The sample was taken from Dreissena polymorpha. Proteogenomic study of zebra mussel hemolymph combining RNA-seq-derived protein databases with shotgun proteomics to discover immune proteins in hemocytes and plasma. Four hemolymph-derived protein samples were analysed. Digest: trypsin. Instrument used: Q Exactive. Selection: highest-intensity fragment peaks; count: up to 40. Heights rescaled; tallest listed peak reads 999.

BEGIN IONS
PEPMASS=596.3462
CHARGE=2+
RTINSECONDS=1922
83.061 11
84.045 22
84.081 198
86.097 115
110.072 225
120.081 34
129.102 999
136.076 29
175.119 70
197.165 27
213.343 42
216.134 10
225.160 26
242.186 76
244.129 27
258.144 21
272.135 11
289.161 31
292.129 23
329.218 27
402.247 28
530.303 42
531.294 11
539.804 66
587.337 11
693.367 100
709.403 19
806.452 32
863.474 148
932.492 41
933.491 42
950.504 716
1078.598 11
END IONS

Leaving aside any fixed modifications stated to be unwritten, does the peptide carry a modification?
No modifications to list.

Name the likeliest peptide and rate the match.
#1 LKSGLYQINR [near certain]

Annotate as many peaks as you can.
mz,ion
950.504,y(8)
84.081,immonium K-NH3
863.474,y(7)
86.097,immonium L/I
693.367,y(5)
242.186,b(2)
175.119,y(1)
539.804,y(9)++
933.491,y(8)-H2O M+1
530.303,y(4)
932.492,y(8)-H2O
806.452,y(6)
289.161,y(2)
136.076,immonium Y
402.247,y(3)
329.218,b(3)
225.160,b(2)-NH3
292.129,internal YQ
84.045,immonium Q-NH3
258.144,internal SGL
1078.598,y(9)
272.135,y(2)-NH3
587.337,p-H2O++
531.294,y(9)-NH3++
216.134,internal KS

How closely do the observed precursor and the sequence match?
The mass error is +0.6 ppm, as the calculated m/z is 596.3459.

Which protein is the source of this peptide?
Sushi domain-containing protein (DPMN_100300, A0A9D4LH93), residues 321 to 330; number of other genes with the same peptide: 4.